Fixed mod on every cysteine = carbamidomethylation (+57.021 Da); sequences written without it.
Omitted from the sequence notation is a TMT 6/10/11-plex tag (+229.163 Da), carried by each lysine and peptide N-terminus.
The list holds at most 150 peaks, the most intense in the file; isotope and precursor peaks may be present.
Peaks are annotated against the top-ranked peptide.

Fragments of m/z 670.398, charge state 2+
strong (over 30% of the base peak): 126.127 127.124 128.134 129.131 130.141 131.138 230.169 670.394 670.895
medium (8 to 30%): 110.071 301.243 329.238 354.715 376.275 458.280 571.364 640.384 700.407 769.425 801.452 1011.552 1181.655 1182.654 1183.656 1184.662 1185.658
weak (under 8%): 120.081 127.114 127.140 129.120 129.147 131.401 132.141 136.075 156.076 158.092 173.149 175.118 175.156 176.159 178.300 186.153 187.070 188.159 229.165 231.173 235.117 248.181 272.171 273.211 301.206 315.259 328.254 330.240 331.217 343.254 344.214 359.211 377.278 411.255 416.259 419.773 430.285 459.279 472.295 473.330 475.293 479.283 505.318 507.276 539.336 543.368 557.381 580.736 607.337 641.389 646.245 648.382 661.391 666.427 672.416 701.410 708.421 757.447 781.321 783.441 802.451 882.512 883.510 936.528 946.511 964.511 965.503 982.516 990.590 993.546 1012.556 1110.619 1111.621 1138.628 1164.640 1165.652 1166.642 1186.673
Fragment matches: 376.275 = y1, 539.336 = y2, 640.384 = y3, 769.425 = y4, 882.512 = y5, 1011.552 = y6, 329.238 = b1, 458.280 = b2, 571.364 = b3, 700.407 = b4, 801.452 = b5, 964.511 = b6, 993.546 = y6-H2O, 783.441 = b5-H2O, 946.511 = b6-H2O, 301.243 = a1, 430.285 = a2, 543.368 = a3, 661.391 = p-H2O++, 670.394 = p++, 136.075 = imm Y, 230.169 = cleaved tag, 126.127 = reporter, 127.124 = reporter, 127.140 = reporter, 128.134 = reporter, 129.131 = reporter, 130.141 = reporter, 131.138 = reporter, 132.141 = reporter isotope, 231.173 = cleaved tag isotope, 330.240 = b1 isotope, 377.278 = y1 isotope, 459.279 = b2 isotope, 641.389 = y3 isotope, 670.895 = p++ isotope, 701.410 = b4 isotope, 802.451 = b5 isotope, 883.510 = y5 isotope, 1012.556 = y6 isotope
Rank 1: VELETYK
Reliability: 99%
Chemical formula: C56[13C]8H104N10[15N]2O18
Monoisotopic mass: 1338.7801 Da
Intensity explained: 76%
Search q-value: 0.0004
Measured neutral mass: 1338.781 Da
Residues the ladder does not order: none

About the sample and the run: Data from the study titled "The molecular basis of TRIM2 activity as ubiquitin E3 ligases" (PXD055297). Species in the dataset: Homo sapiens and Mus musculus. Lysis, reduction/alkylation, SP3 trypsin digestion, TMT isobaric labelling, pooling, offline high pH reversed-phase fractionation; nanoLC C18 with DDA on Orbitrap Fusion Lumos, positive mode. Experimental condition: method: TMT isobaric labelling, high pH reversed-phase fractionation, nanoLC-MS/MS DDA; fraction: fraction 11. Proteins were subjected to digestion with trypsin. Fragmentation method: HCD.